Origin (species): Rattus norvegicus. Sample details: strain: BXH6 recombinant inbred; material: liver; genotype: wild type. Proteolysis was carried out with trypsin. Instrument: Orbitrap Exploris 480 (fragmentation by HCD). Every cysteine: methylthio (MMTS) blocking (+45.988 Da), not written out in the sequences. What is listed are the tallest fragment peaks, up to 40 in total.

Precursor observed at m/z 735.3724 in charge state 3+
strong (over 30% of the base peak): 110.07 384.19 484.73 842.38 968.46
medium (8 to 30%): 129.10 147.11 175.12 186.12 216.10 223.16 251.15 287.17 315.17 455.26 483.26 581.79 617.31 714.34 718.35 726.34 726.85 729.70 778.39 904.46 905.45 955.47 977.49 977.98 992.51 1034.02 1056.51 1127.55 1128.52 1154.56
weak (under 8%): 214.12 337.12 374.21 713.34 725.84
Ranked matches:
1. HLLYQNHQQALEMISNHK: 90%
Molecular formula: C96H150N30O28S | Cleavages seen: 6 of 17 | From protein: Secernin 3 (Scrn3, A0A0G2K189) | Organism: Rattus norvegicus | Neutral mass: 2203.095 Da | Stretches of unproven order: L3-N6, H7-Q9, L11-H17
Labelled peaks:
mz,ion
110.07,imm. H
129.10,y1-H2O
147.11,y1
223.16,a2
251.15,b2
315.17,int. ISN
581.79,b9^2+
617.31,b10^2+
718.35,y12^2+
729.70,precursor-NH3^3+
968.46,y16-H2O^2+
977.49,y16^2+
1034.02,y17^2+